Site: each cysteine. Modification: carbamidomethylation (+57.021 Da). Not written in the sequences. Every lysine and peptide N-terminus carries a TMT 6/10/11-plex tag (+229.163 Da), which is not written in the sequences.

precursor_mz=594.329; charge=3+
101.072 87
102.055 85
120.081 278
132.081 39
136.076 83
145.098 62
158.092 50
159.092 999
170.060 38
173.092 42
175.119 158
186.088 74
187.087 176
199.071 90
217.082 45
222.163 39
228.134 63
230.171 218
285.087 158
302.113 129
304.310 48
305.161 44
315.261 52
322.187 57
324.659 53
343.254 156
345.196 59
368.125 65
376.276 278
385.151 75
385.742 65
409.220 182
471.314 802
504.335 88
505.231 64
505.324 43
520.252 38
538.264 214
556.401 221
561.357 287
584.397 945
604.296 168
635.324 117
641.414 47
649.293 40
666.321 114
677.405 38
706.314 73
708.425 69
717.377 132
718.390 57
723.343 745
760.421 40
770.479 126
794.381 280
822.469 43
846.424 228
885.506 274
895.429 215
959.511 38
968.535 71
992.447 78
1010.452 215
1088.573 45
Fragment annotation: imm. Q = 101.072 | imm. E = 102.055 | imm. F = 120.081 | cleaved tag = 230.171 | b1 = 345.196 | y1 = 376.276 | y2 = 504.335 | b2 = 505.231 | y3 = 561.357 | b3 = 604.296 | y4 = 708.425 | b4 = 717.377 | y5 = 822.469 | b5 = 846.424 | b6 = 959.511
Ranking:
1. N(deam)CVIELNFGQK	confident
Modified residues: deamidation on N1 | Molecular formula: C73[13C]8H131N17[15N]2O23S | Calculated mass: 1779.9595 Da | Intensity explained: 21% | Backbone bonds with an ion: 10 of 10 | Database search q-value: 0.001 | Species: Rattus norvegicus | Residues the ladder does not order: none

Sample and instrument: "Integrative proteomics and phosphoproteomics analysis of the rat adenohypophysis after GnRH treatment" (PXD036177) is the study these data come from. Taxonomy: Rattus norvegicus. Sample conditions: material: adenohypophysis; multiplexed conditions: negative control and GnRH (gonadorelin) treated. The proteins had been digested by trypsin. The fragmentation method was HCD, and the measurements were made on Q Exactive HF.